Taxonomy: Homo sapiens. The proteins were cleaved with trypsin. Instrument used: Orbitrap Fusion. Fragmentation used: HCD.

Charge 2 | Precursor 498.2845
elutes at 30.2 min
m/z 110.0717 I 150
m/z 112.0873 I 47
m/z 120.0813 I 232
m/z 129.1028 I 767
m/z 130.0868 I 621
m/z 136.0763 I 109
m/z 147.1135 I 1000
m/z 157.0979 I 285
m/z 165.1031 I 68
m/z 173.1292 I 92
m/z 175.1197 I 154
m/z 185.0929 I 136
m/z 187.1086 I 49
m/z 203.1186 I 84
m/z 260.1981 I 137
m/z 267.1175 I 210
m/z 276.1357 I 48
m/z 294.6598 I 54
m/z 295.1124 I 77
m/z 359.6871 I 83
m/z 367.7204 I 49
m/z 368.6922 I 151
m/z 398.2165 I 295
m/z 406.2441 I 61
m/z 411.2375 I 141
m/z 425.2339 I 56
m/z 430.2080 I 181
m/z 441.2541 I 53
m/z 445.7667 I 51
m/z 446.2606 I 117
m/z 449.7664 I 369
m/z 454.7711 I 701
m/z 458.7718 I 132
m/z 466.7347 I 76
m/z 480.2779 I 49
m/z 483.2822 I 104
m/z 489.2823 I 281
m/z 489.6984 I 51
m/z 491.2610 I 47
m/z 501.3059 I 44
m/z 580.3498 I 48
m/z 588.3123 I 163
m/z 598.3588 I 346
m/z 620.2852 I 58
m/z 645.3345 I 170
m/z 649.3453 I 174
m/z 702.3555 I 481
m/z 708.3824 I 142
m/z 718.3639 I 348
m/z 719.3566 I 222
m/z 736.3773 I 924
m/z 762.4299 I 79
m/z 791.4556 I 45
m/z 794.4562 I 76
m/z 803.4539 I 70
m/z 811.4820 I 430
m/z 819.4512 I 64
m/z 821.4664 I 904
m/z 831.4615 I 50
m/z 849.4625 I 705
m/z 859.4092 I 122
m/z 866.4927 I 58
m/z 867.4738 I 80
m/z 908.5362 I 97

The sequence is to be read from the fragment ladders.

Given a precursor m/z of 498.2845 and a charge of 2+, the neutral mass equals 994.554 Da.

y series, C-terminal residue first, counted from water plus a proton (19.018):
y1 147.1135: +128.0957 = K
y2 260.1981: +113.0846 = L/I
y ion 501.3059: +241.1078 = a gap of unknown composition
y ion 598.3588: +97.0529 = P
y ion 811.4820: +213.1232 = a mass that would fit G + R, or N + V
y ion 908.5362: +97.0542 = P
Whole peptide (MH+) minus the last y ion: 87.03 = S

b series, read from the N-terminus, beginning at a proton (1.007):
b2 185.0929: +184.0856 = a mass that would fit P + S
b4 398.2165: +213.1236 = a mass that would fit G + R, or N + V
b ion 649.3453: +251.1288 = a gap of unknown composition
b ion 736.3773: +87.0320 = S
b ion 849.4625: +113.0852 = L/I
The whole peptide (MH+ - H2O) lies 128.09 above the last b ion, matching K

The complement of y 501.3059 lies 154.08 from b 649.3453: a mass that would fit G + P

Sequence with mass gaps: SP<gap 213.1236>P<gap 154.08>SLK. L stands for leucine or isoleucine, which have the same mass.

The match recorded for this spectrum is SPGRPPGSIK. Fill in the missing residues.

Gap 213.1236 -> GR (213.123)
Gap 154.08 -> PG (154.074)
Total: 994.556 Da calculated, 994.554 Da from the precursor.

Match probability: 0.99
Explained peaks: 112.0873 immonium R-NH3; 129.1028 y_1-H2O; 130.0868 y_1-NH3; 147.1135 y_1; 157.0979 a_2; 185.0929 b_2; 260.1981 y_2; 359.6871 b_8-H2O^2+; 368.6922 b_8^2+; 398.2165 b_4; 406.2441 y_8^2+; 425.2339 b_9^2+; 445.7667 y_9-H2O^2+; 446.2606 y_9-NH3^2+; 454.7711 y_9^2+; 489.2823 precursor-H2O^2+; 501.3059 y_5; 580.3498 y_6-H2O; 598.3588 y_6; 649.3453 b_7; 708.3824 a_8; 718.3639 b_8-H2O; 719.3566 b_8-NH3; 736.3773 b_8; 794.4562 y_8-NH3; 811.4820 y_8; 821.4664 a_9; 849.4625 b_9; 908.5362 y_9